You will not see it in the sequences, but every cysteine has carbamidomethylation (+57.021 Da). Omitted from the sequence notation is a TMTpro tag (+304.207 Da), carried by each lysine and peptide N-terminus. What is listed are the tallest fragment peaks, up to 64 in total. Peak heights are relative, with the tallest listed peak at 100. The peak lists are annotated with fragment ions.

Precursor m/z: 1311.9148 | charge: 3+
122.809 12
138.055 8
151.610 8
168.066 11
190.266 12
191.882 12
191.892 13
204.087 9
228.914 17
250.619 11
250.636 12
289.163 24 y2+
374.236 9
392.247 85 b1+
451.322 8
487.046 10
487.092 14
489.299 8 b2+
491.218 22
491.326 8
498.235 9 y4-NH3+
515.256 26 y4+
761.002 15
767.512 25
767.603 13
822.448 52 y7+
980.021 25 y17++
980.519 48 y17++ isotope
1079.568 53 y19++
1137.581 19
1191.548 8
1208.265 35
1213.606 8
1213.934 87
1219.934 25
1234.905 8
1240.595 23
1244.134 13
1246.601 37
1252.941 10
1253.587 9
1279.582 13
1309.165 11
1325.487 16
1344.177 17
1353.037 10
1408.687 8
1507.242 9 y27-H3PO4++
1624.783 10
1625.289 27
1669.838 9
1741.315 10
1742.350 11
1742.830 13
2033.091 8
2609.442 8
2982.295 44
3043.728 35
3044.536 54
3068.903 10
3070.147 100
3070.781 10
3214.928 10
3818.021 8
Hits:
* SPS(+79.97)S(+79.97)ES(+79.97)EAENVDAQPQSTVRPEEIPPIPENR | high
PTMs: phosphorylation on S3, phosphorylation on S4 and phosphorylation on S6
Molecular formula: C149[13C]7H253N42[15N]2O68P3
Calculated monoisotopic mass: 3932.7080 Da
Error: +3.7 ppm
Explained intensity: 26%
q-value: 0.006
Taxon: Mus musculus
Neutral mass: 3932.723 Da

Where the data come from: Species sampled: Mus musculus. Conditions of this sample: material: whole brain; time: postnatal day 21; extract: phosphopeptide immunoaffinity enrichment. Protease: trypsin. For these measurements the instrument was Orbitrap Fusion and fragmentation was done by HCD.